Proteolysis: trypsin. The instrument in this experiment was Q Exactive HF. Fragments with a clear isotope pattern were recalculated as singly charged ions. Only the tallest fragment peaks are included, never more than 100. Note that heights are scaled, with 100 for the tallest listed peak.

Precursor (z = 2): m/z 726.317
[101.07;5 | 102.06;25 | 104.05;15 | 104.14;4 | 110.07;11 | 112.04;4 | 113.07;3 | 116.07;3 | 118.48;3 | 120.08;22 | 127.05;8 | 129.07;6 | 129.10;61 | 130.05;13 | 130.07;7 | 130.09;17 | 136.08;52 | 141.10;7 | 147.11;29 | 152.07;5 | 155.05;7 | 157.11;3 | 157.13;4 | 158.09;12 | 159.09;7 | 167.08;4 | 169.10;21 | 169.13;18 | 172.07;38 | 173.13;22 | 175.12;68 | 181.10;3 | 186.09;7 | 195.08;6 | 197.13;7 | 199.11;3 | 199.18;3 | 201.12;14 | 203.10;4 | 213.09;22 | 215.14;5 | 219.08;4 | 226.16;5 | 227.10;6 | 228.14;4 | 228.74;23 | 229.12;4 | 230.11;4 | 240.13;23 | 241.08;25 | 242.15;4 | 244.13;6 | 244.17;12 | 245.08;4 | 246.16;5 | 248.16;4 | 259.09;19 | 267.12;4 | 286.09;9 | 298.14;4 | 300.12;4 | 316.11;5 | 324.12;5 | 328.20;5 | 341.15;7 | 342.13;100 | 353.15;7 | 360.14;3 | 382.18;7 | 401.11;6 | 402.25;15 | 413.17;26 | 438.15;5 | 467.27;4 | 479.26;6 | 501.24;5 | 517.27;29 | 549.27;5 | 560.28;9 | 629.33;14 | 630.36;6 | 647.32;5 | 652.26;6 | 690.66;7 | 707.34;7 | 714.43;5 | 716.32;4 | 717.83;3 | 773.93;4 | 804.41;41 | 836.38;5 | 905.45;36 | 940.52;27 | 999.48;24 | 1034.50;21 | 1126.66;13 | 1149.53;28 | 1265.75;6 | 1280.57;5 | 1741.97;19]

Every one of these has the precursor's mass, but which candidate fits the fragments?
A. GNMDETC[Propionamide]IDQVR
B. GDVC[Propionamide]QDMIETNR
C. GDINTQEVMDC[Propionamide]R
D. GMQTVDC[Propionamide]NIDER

Result: A, GNMDETC[Propionamide]IDQVR. Matched ions (b and y): 10 for A, 1 for B, 1 for C and 1 for D.

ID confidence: 0.90
Ions assigned:
m/z 101.07: imm. Q
m/z 102.06: imm. E
m/z 104.05: imm. M
m/z 155.05: b2-NH3+
m/z 157.11: y1-H2O+
m/z 158.09: y1-NH3+
m/z 172.07: b2+
m/z 175.12: y1+
m/z 286.09: b3-NH3+
m/z 401.11: b4-NH3+
m/z 402.25: y3+
m/z 517.27: y4+
m/z 630.36: y5+
m/z 804.41: y6+
m/z 905.45: y7+
m/z 1034.50: y8+
m/z 1149.53: y9+
m/z 1280.57: y10+